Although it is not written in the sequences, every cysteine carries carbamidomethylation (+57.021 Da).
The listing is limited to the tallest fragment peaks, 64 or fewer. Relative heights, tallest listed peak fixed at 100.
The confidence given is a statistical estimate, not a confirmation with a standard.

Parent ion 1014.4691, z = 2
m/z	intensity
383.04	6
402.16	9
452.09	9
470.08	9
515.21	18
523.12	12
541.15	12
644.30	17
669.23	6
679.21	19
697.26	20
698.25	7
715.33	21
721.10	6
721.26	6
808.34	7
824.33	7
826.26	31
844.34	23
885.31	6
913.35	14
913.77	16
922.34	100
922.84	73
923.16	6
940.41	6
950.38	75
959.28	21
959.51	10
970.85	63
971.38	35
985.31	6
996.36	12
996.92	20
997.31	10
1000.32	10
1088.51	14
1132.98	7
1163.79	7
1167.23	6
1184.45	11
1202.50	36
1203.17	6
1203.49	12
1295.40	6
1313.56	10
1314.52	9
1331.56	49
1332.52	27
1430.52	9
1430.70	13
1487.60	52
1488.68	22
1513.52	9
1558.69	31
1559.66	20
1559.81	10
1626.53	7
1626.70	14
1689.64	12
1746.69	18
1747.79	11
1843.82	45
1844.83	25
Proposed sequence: SPPGMAGVENEDEAELNLR
ID confidence: 0.99
Formula: C83H134N24O33S
Precursor mass error: -1.4 ppm
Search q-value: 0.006
Termini: one end was not made by the enzyme
Residues the ladder does not order: N17-R19
Peak assignments: 402.16 (y3), 515.21 (y4), 644.30 (y5), 715.33 (y6), 844.34 (y7), 959.28 (y8), 1088.51 (y9), 1202.50 (y10), 1331.56 (y11), 1430.70 (y12), 1487.60 (y13), 1558.69 (y14), 1689.64 (y15), 1746.69 (y16), 1843.82 (y17), 922.84 (y17²⁺), 970.85 (y18²⁺), 470.08 (b5), 541.15 (b6), 697.26 (b8), 826.26 (b9), 940.41 (b10), 1184.45 (b12), 1513.52 (b15), 1626.70 (b16), 913.35 (y17-H2O²⁺), 452.09 (b5-H2O), 523.12 (b6-H2O), 679.21 (b8-H2O), 808.34 (b9-H2O), 1295.40 (b13-H2O), 669.23 (a8), 1313.56 (y11-H2O or b13), 1332.52 (y11 M+1), 1488.68 (y13 M+1), 1559.66 (y14 M+1), 1747.79 (y16 M+1), 1844.83 (y17 M+1)

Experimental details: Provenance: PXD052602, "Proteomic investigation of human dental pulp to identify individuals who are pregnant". Sample origin: Homo sapiens. Sample conditions: material: dental pulp. Protein digestion was performed with trypsin. How were the spectra acquired? On LTQ Orbitrap Elite, using CID. Low-resolution MS/MS; allow 0.5 m/z on fragment masses.